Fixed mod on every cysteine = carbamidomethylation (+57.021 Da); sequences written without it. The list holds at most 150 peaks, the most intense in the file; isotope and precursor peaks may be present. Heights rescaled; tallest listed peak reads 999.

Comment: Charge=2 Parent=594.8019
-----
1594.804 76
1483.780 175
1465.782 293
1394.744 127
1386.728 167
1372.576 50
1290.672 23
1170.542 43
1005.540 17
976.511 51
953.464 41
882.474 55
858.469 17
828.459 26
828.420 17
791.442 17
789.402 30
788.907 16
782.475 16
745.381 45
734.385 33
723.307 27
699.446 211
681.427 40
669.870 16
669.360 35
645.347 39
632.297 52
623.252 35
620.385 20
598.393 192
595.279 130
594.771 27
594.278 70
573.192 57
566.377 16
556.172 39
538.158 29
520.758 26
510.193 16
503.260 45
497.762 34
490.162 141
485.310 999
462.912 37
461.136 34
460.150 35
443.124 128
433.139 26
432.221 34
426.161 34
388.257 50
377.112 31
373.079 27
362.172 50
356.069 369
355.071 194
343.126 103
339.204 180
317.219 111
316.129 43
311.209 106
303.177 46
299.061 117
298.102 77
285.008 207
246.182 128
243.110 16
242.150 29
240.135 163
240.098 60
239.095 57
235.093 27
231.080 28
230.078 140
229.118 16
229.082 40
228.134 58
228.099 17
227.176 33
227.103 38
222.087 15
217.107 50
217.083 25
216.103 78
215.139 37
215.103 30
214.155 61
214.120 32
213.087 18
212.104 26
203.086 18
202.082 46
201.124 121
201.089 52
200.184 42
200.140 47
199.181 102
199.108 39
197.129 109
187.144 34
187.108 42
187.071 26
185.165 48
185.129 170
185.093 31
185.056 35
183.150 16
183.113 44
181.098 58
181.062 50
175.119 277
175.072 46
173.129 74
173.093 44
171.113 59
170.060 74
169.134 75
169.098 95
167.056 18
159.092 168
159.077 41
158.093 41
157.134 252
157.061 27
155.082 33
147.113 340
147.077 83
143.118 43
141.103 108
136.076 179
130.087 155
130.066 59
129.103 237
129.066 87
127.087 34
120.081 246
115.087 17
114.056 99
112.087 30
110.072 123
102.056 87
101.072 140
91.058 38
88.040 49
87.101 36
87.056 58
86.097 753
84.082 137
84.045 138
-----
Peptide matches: {"(+42.01)-ADNM(+15.99)TIPAAVK": "very high"}
Mods: acetylation on the N-terminus and oxidation on M4
Molecular formula: C50H85N13O18S
Calculated mass: 1187.5856 Da
Bond coverage: 10 of 10
From protein: Uncharacterized protein (SMACR_01495, A0A8S8ZLF6)
Residues: 2-12
Species: Sordaria macrospora
Neutral mass: 1187.589 Da
Marked peaks: 84.082 (immonium K-NH3); 86.097 (immonium L/I); 87.056 (immonium N); 87.101 (immonium L/I isotope); 88.040 (immonium D); 114.056 (b1); 129.103 (y1-H2O); 130.087 (y1-NH3); 147.113 (y1); 201.089 (a2); 229.082 (b2); 240.135 (int(PAA)); 242.150 (int(AAV)); 246.182 (y2); 317.219 (y3); 339.204 (int(PAAV)); 343.126 (b3); 377.112 (int(DNM(+15.99))); 388.257 (y4); 426.161 (b4-CH4SO); 485.310 (y5); 490.162 (b4); 598.393 (y6); 681.427 (y7-H2O); 699.446 (y7); 782.475 (y8-CH4SO)

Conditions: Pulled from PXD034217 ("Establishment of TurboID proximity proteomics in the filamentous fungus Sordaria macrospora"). Derived from Sordaria macrospora. Recorded for this sample: material: mycelium; medium: Sordaria Westergaard's medium with 50 nM biotin and 40 mg/L arginine; time: 4 days growth; treatment: biotin boost 10 µM, 30 min; extract: biotin affinity purification (Strep-Tactin). Cleaved with trypsin. Data were collected on Q Exactive HF. Multiply charged fragments may be listed at their singly charged m/z, since the data were charge-deconvoluted.